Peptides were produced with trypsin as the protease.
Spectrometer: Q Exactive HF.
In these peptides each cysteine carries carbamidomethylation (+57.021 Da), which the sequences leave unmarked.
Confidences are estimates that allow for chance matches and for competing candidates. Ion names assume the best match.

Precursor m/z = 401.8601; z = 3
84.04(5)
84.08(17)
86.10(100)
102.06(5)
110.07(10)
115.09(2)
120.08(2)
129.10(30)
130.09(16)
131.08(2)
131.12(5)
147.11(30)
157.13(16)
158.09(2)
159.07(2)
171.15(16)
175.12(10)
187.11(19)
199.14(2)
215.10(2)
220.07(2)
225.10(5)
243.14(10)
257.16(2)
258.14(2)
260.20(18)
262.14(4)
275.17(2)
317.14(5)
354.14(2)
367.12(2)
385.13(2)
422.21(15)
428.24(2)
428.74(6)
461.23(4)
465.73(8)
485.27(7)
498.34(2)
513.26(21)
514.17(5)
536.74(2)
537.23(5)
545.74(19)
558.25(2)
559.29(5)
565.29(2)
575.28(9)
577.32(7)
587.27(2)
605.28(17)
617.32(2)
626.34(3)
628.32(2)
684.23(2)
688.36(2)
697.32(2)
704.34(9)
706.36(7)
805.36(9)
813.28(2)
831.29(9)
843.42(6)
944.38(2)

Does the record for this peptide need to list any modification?
No, nothing to report.

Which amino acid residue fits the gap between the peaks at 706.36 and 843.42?
Measured gap 137.06 versus residue mass 137.06: a match to histidine (H).

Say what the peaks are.
84.04 -> imm. E-H2O | 84.08 -> imm. K-NH3 | 86.10 -> imm. L/I | 102.06 -> imm. E | 110.07 -> imm. H | 129.10 -> y1-H2O | 130.09 -> y1-NH3 | 147.11 -> y1 | 225.10 -> int(SH) | 260.20 -> y2 | 354.14 -> int(SHE) | 367.12 -> int(CSH-H2O) | 385.13 -> int(CSH) | 422.21 -> y7++ | 465.73 -> y8++ | 514.17 -> int(CSHE) | 536.74 -> y9-H2O++ | 537.23 -> y9-NH3++ | 545.74 -> y9++ | 577.32 -> y5 | 706.36 -> y6 | 843.42 -> y7 | 944.38 -> b8

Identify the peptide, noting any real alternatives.
- ICSHESTELK: very high, 99%

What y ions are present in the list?
y1, y2, y5, y6, y7, y8 and y9.

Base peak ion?
The peak at m/z 86.10 is assigned to imm. L/I, which represents the immonium ion of leucine or isoleucine.

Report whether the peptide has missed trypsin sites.
The peptide contains none.

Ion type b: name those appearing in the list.
b8.